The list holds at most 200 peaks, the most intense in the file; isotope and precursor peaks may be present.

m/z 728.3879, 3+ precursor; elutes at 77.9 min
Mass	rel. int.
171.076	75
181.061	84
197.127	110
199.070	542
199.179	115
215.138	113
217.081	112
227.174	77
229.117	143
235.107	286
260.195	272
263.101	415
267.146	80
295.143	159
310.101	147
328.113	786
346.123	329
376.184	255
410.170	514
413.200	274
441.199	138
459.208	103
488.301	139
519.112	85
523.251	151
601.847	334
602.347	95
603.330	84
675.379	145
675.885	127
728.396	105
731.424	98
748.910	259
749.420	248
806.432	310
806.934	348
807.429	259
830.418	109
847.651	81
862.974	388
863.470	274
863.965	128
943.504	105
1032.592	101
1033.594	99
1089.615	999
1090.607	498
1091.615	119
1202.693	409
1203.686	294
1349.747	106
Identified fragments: y(2) 260.20 | y(4) 488.30 | y(5) 603.33 | y(6) 731.42 | y(9) 1032.59 | y(10) 1089.62 | y(11) 1202.69 | y(11)^2+ 601.85 | y(12) 1349.75 | y(12)^2+ 675.38 | y(13)^2+ 748.91 | y(14)^2+ 806.43 | y(15)^2+ 862.97 | b(2) 217.08 | b(3) 346.12 | b(4) 459.21 | b(2)-H2O 199.07 | b(3)-H2O 328.11 | b(4)-H2O 441.20 | internal TL-H2O 197.13 | internal II-CO 199.18 | internal TL 215.14 | internal II 227.17 | internal ID 229.12 | internal DF-CO 235.11 | internal DF 263.10 | internal FF-CO 267.15 | internal FF 295.14 | internal IDF 376.18 | internal DFF 410.17 | internal IDFF 523.25 | y(11)^2+ isotope 602.35 | y(12)^2+ isotope 675.89 | y(14)^2+ isotope 806.93 | y(14)^2+ 2nd isotope 807.43 | y(15)^2+ isotope 863.47 | y(15)^2+ 2nd isotope 863.97 | y(9) isotope 1033.59 | y(11) isotope 1203.69
Sequence: ESEIIDFFLGSTLKDEVLK, 99%
Molecular formula: C100H159N21O33
Theoretical neutral mass: 2182.1409 Da
Precursor mass error: +0.4 ppm
Matched intensity: 83%
Protein match: Small ribosomal subunit protein uS5 (rps2.L, Q7T0R9)
Location: 77-95
Neutral mass: 2182.142 Da

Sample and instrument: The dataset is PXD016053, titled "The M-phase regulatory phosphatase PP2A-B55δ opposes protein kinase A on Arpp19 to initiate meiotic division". Species sampled: Xenopus laevis. Proteolysis: trypsin. The instrument was Q Exactive Plus.